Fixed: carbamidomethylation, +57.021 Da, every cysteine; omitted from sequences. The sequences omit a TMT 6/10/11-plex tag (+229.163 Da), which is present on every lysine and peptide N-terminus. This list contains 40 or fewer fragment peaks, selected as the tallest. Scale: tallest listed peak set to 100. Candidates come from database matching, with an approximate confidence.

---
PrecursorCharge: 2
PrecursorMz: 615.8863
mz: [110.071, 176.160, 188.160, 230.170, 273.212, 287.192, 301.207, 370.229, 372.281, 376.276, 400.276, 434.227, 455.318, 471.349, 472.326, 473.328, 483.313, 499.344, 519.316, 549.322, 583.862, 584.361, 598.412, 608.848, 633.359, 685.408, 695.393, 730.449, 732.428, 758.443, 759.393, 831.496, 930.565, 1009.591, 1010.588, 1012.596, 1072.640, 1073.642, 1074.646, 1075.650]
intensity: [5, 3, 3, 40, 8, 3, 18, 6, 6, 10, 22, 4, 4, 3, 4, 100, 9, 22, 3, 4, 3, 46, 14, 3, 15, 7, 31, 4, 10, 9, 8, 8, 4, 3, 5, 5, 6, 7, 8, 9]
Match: AVVVCPK - 99%
Modifications: only the fixed ones
Formula: C50[13C]8H101N11[15N]2O13S
Precursor error: +0.7 ppm
Share of listed intensity explained: 62%
Backbone bonds with an ion: 6 of 6
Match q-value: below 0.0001
Measured neutral mass: 1229.758 Da
Residues the ladder does not order: none
Fragment assignments: 376.28 is y1, 473.33 is y2, 633.36 is y3, 732.43 is y4, 831.50 is y5, 930.57 is y6, 301.21 is b1, 400.28 is b2, 499.34 is b3, 598.41 is b4, 758.44 is b5, 455.32 is y2-H2O, 273.21 is a1, 372.28 is a2, 471.35 is a3, 730.45 is a5, 230.17 is whole tag

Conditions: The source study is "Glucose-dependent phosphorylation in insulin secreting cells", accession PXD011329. The sample material stems from Rattus norvegicus. Proteins were cut into peptides with trypsin. The instrument was LTQ Orbitrap Elite.